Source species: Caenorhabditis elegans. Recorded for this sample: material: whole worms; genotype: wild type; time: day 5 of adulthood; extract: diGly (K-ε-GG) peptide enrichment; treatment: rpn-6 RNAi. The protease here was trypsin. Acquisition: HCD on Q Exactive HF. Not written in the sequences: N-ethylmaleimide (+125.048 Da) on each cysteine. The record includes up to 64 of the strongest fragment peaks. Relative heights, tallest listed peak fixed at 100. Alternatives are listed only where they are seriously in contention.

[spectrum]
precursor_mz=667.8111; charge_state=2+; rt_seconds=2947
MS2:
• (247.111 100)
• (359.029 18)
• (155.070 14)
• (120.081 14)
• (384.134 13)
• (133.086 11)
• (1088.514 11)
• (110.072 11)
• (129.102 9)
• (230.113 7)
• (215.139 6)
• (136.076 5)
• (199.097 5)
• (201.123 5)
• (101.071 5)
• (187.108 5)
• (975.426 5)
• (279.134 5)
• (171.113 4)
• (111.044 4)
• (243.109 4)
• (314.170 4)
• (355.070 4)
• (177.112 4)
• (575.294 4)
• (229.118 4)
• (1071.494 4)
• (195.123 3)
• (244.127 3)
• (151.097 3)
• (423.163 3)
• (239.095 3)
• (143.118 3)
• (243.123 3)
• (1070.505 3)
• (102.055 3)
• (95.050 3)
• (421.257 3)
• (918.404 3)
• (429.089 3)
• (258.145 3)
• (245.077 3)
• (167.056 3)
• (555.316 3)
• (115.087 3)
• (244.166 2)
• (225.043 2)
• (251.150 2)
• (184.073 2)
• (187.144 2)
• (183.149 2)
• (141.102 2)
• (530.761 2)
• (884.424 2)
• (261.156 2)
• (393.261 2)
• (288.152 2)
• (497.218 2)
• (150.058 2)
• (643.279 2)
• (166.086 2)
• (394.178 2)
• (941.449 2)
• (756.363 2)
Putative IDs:
  IGGGNDK(gg)QGFPM [confident]
Molecular formula: C56H87N17O19S; Calculated monoisotopic mass: 1333.6085 Da; Share of listed intensity explained: 42%; Bonds covered: 6 of 11; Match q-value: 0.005; Source protein: Small ribosomal subunit protein eS6 (rps-6, Q9NEN6); Position in protein: 52-63; Species: Caenorhabditis elegans; Observed mass: 1333.608 Da
Peak identities: 101.071 imm. Q, 120.081 imm. F, 143.118 a2, 150.058 y1, 171.113 b2, 247.111 y2, 394.178 y3, 575.294 int(K(gg)QGF), 756.363 b7, 884.424 b8, 941.449 b9, 1070.505 b10-H2O, 1071.494 b10-NH3, 1088.514 b10